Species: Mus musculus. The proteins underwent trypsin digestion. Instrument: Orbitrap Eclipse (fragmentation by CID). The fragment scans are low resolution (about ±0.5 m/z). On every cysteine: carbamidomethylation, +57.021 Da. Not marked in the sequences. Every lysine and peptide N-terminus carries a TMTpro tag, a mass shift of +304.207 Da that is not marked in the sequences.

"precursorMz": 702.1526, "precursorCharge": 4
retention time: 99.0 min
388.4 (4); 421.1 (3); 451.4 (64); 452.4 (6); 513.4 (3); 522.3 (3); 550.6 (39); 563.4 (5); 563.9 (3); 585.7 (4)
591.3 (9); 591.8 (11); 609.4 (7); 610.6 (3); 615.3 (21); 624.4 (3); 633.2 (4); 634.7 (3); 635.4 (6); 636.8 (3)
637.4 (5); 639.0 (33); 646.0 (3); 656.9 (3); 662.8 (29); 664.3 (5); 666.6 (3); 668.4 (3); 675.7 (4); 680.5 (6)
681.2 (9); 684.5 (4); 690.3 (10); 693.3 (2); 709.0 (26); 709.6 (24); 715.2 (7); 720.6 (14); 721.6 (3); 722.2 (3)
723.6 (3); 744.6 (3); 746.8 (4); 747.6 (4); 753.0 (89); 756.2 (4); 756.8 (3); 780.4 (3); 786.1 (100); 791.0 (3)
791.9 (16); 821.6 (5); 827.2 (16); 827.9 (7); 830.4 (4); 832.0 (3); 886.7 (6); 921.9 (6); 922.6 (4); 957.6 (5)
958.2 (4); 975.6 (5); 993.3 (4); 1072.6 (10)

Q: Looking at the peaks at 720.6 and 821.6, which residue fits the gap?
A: Delta = 101.0; match: threonine (T) (residue mass 101.0).

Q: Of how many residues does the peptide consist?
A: Residues: 24.

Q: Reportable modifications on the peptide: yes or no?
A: The answer is no.

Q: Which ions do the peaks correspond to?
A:
y1 +K	451.4
y2 +V	550.6
y4 +GL	720.6
y5 +T	821.6
y23(3+)	791.9
b3 +QAS	591.3
b12(2+)	709.0
b21(2+)	1072.6
y1 iso1	452.4
y4 iso1	721.6

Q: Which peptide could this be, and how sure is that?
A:
#1 QASHLGGAVFSGAGNIAAATGLVK (confidence 99%)

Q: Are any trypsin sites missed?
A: None.

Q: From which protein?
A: Beta-synuclein (Sncb, Q91ZZ3), residues 61 to 84.